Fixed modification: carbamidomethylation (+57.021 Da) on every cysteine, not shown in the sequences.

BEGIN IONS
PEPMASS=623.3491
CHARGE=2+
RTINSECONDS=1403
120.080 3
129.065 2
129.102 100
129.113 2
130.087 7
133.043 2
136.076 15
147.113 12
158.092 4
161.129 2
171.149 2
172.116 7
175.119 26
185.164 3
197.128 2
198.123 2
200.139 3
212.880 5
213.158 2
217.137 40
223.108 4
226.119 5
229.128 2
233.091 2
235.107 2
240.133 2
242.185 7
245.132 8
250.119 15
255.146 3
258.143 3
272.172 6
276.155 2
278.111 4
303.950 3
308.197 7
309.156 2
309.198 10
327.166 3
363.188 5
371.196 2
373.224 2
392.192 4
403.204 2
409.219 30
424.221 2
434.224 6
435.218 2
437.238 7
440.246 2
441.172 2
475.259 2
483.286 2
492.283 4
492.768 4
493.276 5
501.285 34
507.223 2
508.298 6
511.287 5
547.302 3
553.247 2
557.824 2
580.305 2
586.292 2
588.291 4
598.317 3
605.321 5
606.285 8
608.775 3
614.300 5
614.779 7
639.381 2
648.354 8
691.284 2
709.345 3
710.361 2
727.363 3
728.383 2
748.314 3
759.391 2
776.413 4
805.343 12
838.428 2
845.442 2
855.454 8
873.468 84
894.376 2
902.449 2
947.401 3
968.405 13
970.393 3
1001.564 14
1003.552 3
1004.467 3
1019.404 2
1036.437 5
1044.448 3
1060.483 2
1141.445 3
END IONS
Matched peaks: 129.102 -> y1-H2O, 130.087 -> y1-NH3, 147.113 -> y1, 217.137 -> a2, 245.132 -> b2, 258.143 -> y2-H2O, 276.155 -> y2, 309.156 -> int. PQT-H2O, 327.166 -> int. PQT, 363.188 -> y3, 373.224 -> b3, 434.224 -> y4, 437.238 -> y8^2+, 492.283 -> y9-H2O^2+, 492.768 -> y9-NH3^2+, 501.285 -> y9^2+, 511.287 -> int. PQTLA, 547.302 -> y5, 557.824 -> y10^2+, 598.317 -> int. PQTLAS, 648.354 -> y6, 759.391 -> y7-NH3, 776.413 -> y7, 855.454 -> y8-H2O, 873.468 -> y8, 1001.564 -> y9
Putative IDs: {"MIKPQTLASEK": "99%"}
Modified residues: none
Monoisotopic mass: 1244.6799 Da
Intensity explained: 53%
Bonds covered: 10 of 10
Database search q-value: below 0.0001
Protein's organism: Homo sapiens
Neutral mass: 1244.684 Da

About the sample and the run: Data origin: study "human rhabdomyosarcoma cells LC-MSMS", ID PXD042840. The sample was sourced from Homo sapiens. Sample conditions: run type: blank. Digestion protease: trypsin. The fragmentation method was HCD, and the measurements were made on Q Exactive HF.